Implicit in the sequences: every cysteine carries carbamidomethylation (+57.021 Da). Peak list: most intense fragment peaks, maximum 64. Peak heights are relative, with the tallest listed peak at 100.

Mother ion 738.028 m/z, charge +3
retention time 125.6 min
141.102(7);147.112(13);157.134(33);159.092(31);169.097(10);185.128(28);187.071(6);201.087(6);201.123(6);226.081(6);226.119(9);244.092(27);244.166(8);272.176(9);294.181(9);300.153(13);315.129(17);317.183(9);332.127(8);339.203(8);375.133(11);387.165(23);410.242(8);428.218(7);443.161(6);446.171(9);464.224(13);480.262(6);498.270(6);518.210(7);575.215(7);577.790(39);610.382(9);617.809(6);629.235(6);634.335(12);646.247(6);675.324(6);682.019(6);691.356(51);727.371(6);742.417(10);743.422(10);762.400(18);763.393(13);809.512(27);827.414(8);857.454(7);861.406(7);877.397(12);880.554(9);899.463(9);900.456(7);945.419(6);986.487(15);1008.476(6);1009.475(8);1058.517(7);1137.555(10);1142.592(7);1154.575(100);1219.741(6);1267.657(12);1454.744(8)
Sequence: IADQMAEWLPASHAPNWFK 99%
PTMs: none; Elemental formula: C103H146N26O27S; Explained intensity: 69%; Bond coverage: 14 of 18; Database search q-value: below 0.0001; Order not shown by the fragments: I1-A2, A6-E7, P10-A11, P15-N16
Identified fragments:
141.102 internal-PA-CO
147.112 y1
157.134 a2
159.092 Imm-W
169.097 internal-PA
185.128 b2
187.071 internal-AD
201.087 internal-AE
244.092 internal-DQ
294.181 y2
300.153 b3
315.129 internal-ADQ
332.127 internal-MAE
375.133 internal-DQM
387.165 internal-AEW
428.218 b4
446.171 internal-ADQM
464.224 internal-PASHA
480.262 y3
518.210 internal-MAEW
577.790 y10++
634.335 y11++
691.356 y5
727.371 y12++
762.400 y6
827.414 y14++
899.463 y7
945.419 b8
986.487 y8
1058.517 b9
1137.555 b10-H2O
1154.575 y10
1267.657 y11

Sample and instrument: Sample details: organism: Bdellovibrio bacteriovorus; material: cells; extract: whole cell extract; method: Q Exactive, HCD, 120 min gradient. Proteins were subjected to digestion with trypsin. Peptides were fragmented with HCD.